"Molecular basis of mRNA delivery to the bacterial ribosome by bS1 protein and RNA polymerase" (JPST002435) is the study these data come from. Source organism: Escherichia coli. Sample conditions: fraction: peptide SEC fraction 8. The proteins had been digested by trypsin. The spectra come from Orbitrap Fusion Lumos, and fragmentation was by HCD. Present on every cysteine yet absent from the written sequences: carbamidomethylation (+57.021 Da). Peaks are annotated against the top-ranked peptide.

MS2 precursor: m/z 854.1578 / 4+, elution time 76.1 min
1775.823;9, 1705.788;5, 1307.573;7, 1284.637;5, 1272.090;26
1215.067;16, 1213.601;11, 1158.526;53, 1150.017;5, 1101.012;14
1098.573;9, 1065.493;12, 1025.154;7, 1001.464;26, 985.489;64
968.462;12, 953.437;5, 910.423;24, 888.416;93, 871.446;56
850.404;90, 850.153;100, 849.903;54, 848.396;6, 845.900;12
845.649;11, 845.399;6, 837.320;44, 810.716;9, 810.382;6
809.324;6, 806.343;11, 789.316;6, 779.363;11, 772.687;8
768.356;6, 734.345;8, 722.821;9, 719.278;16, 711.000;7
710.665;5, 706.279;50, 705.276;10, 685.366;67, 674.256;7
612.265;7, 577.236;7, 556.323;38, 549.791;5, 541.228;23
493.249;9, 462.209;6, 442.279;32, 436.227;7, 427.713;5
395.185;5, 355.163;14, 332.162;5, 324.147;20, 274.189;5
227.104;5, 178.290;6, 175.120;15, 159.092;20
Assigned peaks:
* 159.092 = imm. W
* 175.120 = y1
* 227.104 = internal PE
* 274.189 = y2
* 324.147 = b2
* 355.163 = internal PEQ
* 395.185 = b3
* 427.713 = y7-NH3^2
* 436.227 = y7^2
* 442.279 = y4
* 493.249 = y8^2
* 541.228 = internal PEQAD
* 549.791 = y9^2
* 556.323 = y5
* 685.366 = y6
* 710.665 = b17^3
* 711.000 = b17^3 M+1
* 722.821 = b11^2
* 734.345 = b18^3
* 772.687 = b19^3
* 779.363 = b12^2
* 810.382 = b20^3
* 810.716 = b20^3 M+1
* 848.396 = b21^3
* 849.903 = precursor-NH3^4
* 850.153 = precursor-NH3^4 M+1
* 850.404 = precursor-NH3^4 M+2
* 871.446 = y7
* 888.416 = b14^2
* 910.423 = b22^3
* 953.437 = b23^3
* 968.462 = y8-NH3
* 985.489 = y8
* 1001.464 = b16^2
* 1065.493 = b17^2
* 1098.573 = y9
* 1101.012 = b18^2
* 1150.017 = b19-NH3^2
* 1158.526 = b19^2
* 1213.601 = y10
* 1215.067 = b20^2
* 1272.090 = b21^2
* 1284.637 = y11
* 1307.573 = b10
* 1775.823 = b14
Putative peptide: WHAESEQYYLHLFAPEQADLNWENPAVR (confidence 99%)
Elemental formula: C157H217N41O46
Precursor error: +3.5 ppm
Species: Escherichia coli
Observed mass: 3412.602 Da